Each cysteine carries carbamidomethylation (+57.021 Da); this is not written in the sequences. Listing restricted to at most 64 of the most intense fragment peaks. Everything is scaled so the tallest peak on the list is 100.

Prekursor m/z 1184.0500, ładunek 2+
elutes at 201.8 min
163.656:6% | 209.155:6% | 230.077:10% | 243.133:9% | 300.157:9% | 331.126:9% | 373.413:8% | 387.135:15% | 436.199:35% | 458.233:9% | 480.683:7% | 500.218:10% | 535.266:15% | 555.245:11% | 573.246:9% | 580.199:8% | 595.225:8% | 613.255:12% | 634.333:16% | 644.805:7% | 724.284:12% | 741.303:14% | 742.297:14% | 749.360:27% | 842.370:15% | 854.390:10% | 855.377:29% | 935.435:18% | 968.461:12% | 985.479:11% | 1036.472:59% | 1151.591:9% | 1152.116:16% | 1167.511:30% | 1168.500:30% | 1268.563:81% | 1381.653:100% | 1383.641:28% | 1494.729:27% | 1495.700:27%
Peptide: ELTNDGELILTMTADDVVCTR isolated at M+1 [0.90]
Modifications: only the fixed ones | Molecular formula: C97H164N26O38S2 | Monoisotopic mass: 2365.1141 Da | Matched intensity: 72% | Precursor neutral mass: 2366.085 Da (M+1 peak)
Fragment assignments: 230.08 -> internal-ND, 243.13 -> b2, 300.16 -> internal-GEL, 331.13 -> internal-TND, 436.20 -> y3, 535.27 -> y4, 555.25 -> b5-H2O, 573.25 -> b5, 613.26 -> b6-NH3, 634.33 -> y5, 741.30 -> b7-H2O, 742.30 -> b7-NH3, 749.36 -> y6, 854.39 -> b8-H2O, 855.38 -> b8-NH3, 935.44 -> y8, 968.46 -> b9-NH3, 985.48 -> b9, 1036.47 -> y9, 1167.51 -> y10, 1268.56 -> y11, 1381.65 -> y12, 1494.73 -> y13

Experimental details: Source species: Homo sapiens. The proteins had been digested by trypsin. Fragmentation = HCD.